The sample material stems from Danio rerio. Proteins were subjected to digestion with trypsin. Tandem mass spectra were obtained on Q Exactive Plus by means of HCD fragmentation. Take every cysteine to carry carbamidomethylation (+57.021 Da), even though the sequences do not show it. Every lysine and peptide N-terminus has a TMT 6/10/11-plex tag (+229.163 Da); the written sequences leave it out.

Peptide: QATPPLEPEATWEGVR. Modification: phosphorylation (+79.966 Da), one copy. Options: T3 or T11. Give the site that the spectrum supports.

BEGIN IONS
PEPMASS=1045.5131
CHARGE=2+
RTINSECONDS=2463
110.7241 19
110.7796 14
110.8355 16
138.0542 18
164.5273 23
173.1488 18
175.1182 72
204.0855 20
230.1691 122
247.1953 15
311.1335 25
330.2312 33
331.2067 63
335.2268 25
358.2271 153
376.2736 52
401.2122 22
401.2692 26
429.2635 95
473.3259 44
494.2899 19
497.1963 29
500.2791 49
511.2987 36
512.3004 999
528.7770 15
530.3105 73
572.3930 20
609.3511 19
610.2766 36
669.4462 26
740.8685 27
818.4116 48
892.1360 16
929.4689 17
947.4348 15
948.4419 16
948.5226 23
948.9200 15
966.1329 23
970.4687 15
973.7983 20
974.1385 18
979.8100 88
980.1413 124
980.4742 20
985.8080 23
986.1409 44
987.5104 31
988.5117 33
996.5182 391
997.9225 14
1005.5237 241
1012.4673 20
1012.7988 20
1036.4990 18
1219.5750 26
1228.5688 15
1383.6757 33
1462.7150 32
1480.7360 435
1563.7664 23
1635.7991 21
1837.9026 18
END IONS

Localization to T3 is in line with b3 at 610.2766, y7 at 818.4116 and y13 at 1480.7360; localization to T11 is not. Assigned site T3: QAT[+79.9663]PPLEPEATWEGVR.

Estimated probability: 0.99
Fragment ions:
y1 175.12
y3 331.21
y7 818.41
y12 1383.68
y13 1480.74
y13 2+ 740.87
b1 358.23
b2 429.26
b3 610.28
y13-H2O 1462.72
y14-H3PO4 1563.77
b3-H3PO4 512.30
b4-H3PO4 609.35
b7-H3PO4 948.52
a1 330.23
a2 401.27
precursor-H3PO4 2+ 996.52
precursor-H2O 2+ 1036.50
tag ion 230.17